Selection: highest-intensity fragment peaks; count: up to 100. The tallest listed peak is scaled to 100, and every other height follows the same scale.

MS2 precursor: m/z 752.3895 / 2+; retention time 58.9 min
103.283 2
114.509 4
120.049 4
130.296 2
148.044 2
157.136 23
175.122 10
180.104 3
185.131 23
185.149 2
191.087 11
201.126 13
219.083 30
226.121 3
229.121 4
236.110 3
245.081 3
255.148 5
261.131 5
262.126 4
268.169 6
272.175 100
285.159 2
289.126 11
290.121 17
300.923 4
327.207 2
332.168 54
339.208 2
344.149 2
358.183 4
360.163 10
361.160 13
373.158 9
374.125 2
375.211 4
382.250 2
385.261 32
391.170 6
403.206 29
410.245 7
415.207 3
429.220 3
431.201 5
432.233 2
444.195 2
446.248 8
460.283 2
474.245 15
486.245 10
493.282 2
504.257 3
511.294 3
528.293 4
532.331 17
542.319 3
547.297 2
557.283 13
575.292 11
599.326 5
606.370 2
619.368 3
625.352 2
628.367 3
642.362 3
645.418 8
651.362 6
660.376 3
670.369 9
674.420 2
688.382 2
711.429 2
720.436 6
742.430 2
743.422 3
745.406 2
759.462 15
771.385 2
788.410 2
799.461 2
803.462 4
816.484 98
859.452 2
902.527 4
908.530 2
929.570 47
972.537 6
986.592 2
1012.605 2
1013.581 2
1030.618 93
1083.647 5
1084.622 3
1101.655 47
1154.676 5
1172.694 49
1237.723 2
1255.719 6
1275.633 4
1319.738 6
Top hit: DIDEEVETLAELK
ID confidence: 90%
PTMs: none | Precursor error: +19.4 ppm | Backbone bonds with an ion: 6 of 12 | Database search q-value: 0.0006 | From protein: Trigger factor (tig, A0A4R9CHU2) | Location: 256-268 | Residues whose order the peaks leave open: D1-I2, T8-L9, A10-K13
Identified fragments: {"201.126": "a(2)", "229.121": "b(2)", "344.149": "b(3)", "460.283": "y(4)", "674.420": "y(6)", "803.462": "y(7)", "902.527": "y(8)", "1013.581": "y(9)-H2O", "1275.633": "y(11)"}
Looks chimeric with: AIM(+15.99)AATLGNLFIPR/2 at m/z 752.43, with y(1) 175.122, b(2) 185.131, y(2) 272.175, b(3) 332.168, y(3) 385.261, b(4) 403.206, b(5) 474.245, y(4) 532.331, b(6) 575.292, y(5) 645.418, b(7) 688.382, y(6) 759.462, y(7) 816.484, y(8) 929.570, y(9) 1030.618, y(10) 1101.655, y(11) 1172.694

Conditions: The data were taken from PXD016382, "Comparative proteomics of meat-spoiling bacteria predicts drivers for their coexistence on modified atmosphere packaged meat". Sample conditions: material: bacterial cells; medium: meat simulation medium; time: exponential growth phase. Cleavage enzyme: trypsin. Data were collected with HCD fragmentation on Q Exactive HF-X.